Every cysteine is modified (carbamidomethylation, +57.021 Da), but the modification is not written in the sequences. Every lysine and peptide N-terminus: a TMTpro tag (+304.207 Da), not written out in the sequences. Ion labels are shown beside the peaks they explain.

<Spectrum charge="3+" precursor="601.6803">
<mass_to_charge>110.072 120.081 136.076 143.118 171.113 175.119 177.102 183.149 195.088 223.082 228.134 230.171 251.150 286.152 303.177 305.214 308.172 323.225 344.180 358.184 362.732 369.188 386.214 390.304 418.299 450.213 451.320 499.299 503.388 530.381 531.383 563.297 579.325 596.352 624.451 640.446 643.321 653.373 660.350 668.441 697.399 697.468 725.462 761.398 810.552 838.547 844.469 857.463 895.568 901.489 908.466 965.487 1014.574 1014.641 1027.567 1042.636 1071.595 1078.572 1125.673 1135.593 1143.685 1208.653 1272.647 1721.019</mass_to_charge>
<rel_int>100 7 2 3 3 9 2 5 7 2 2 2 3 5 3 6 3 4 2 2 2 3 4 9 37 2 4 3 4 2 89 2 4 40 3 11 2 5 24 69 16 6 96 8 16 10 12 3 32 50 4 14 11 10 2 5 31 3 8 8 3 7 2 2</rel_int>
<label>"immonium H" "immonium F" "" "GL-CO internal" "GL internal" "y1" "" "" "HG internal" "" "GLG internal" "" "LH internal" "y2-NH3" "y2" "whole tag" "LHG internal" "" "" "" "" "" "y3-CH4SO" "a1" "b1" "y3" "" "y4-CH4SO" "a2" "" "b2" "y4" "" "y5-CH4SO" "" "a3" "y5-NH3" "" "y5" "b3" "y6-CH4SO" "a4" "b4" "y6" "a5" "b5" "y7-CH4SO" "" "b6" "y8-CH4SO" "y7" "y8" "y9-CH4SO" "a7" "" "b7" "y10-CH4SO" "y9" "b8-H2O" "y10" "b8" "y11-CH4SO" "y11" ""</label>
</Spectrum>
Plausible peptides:
  ILHGLGFTPIM[Oxidation]QR (confidence 99%)
Elemental formula: C76[13C]7H136N20[15N]2O20S; Theoretical neutral mass: 1802.0198 Da; Explained intensity: 94%; Bonds covered: 12 of 12; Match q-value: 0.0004; Species: Python bivittatus; Precursor neutral mass: 1802.019 Da; Residues the ladder does not order: none

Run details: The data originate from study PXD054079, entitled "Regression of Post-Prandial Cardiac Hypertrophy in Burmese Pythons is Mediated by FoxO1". The specimen is from Python bivittatus. Conditions of this sample: material: heart ventricle tissue; mixed: pooled feeding timepoints (TMT multiplex). The enzyme used for digestion was trypsin. The instrument used was Q Exactive HF-X. Where isotope peaks gave a fragment's charge, it was converted to its singly charged m/z.